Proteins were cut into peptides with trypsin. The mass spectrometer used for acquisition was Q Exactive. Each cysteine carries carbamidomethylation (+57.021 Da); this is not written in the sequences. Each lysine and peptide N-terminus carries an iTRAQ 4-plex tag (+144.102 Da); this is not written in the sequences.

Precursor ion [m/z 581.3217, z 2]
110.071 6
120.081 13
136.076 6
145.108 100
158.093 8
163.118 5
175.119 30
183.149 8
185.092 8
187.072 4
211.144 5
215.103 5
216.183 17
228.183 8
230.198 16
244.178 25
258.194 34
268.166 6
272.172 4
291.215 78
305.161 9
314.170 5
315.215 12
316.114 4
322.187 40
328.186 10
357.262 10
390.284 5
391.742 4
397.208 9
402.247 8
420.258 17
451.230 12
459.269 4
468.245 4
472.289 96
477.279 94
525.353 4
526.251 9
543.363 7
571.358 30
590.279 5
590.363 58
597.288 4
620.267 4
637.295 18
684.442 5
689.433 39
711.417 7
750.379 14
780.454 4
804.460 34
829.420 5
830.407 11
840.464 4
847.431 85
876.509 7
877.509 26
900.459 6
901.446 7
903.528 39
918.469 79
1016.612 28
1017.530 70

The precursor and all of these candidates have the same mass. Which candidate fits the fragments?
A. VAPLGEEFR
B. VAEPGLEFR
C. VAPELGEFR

A fits best. A count of matched b and y ions gives 12 for A, 9 for B and 10 for C.

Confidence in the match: 99%
Fragment ions:
120.081	imm F
145.108	tag ion
158.093	y1-NH3
175.119	y1
216.183	a1
244.178	b1
268.166	int. PLG
305.161	y2-NH3
315.215	b2
316.114	int. GEE
322.187	y2
397.208	int. PLGE
451.230	y3
525.353	b4
526.251	int. PLGEE
620.267	y5-NH3
637.295	y5
711.417	b6
750.379	y6
829.420	y7-H2O
830.407	y7-NH3
840.464	b7
847.431	y7
900.459	y8-H2O
901.446	y8-NH3
918.469	y8